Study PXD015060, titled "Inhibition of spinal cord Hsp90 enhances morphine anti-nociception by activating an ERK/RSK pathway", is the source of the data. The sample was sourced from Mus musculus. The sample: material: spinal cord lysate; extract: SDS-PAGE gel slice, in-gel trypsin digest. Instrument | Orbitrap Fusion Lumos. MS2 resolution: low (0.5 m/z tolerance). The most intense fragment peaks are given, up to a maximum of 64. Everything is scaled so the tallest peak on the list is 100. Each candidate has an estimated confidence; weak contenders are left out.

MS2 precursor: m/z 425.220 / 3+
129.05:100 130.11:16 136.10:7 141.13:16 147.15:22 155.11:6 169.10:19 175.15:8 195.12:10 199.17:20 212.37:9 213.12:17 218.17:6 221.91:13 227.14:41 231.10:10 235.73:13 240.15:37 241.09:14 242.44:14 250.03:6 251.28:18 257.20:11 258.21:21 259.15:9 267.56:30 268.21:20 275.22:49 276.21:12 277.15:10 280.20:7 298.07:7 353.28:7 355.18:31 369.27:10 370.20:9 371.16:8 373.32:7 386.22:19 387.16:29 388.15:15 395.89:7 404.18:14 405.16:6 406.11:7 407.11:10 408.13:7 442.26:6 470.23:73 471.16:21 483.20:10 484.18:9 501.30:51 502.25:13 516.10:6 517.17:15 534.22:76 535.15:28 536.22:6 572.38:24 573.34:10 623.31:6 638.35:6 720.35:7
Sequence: KEEM[Oxidation]PAAPEKK 0.99
Modified residues: oxidation on M4; Calculated mass: 1272.6384 Da; Share of listed intensity explained: 46%; Protein: Neurofilament heavy polypeptide (Nefh, P19246); Species: Mus musculus; Order taken from the database: K1-M4, P5-A6
Fragment matches:
147.15,y1
275.22,y2
404.18,y3
501.30,y4
251.28,y4++
572.38,y5
534.22,b4
129.05,y1-H2O
257.20,y2-H2O
386.22,y3-H2O
240.15,b2-H2O
517.17,b4-NH3
258.21,b2 or y2-NH3
387.16,b3 or b7++
502.25,y4 isotope
535.15,b4 isotope